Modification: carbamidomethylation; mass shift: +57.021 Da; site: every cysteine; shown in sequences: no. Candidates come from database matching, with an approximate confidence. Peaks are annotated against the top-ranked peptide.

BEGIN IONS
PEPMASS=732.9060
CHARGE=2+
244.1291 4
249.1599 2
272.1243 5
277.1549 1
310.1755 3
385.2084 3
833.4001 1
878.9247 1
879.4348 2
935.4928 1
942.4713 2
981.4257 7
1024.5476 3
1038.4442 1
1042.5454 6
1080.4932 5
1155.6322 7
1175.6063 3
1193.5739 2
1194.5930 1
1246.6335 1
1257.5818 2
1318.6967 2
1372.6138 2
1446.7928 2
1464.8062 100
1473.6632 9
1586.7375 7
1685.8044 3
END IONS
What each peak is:
ion	m/z
y2 +YK	310.18
b6^2	385.21
b9 +TTA	1042.55
b10 +I	1155.63
b11 +Y	1318.70
b9-H2O	1024.55
precursor	1464.81
Best hit: [Formyl]-RQETLLTTAIYK
Estimated confidence: speculative, 20%
Next best: RQET[Formyl]LLTTAIYK (speculative, 5%); something unlisted (fair, 75%)
Precursor neutral mass: 1463.797 Da

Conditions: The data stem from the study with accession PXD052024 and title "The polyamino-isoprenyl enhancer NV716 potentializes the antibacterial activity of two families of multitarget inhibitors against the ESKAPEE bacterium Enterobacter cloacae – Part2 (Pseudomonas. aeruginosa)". Sample species: Pseudomonas aeruginosa BWHPSA046. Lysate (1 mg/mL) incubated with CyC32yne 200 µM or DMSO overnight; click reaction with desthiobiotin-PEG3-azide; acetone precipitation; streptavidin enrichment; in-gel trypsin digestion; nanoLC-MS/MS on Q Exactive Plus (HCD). Sample conditions: strain: PAO1; material: total cell lysate; extract: streptavidin enrichment of desthiobiotin-clicked proteins. Peptides were produced with trypsin as the protease. Acquisition was done on Q Exactive Plus. Peaks come from MaxQuant's processed lists, in which most multiply charged fragments are given as 1+.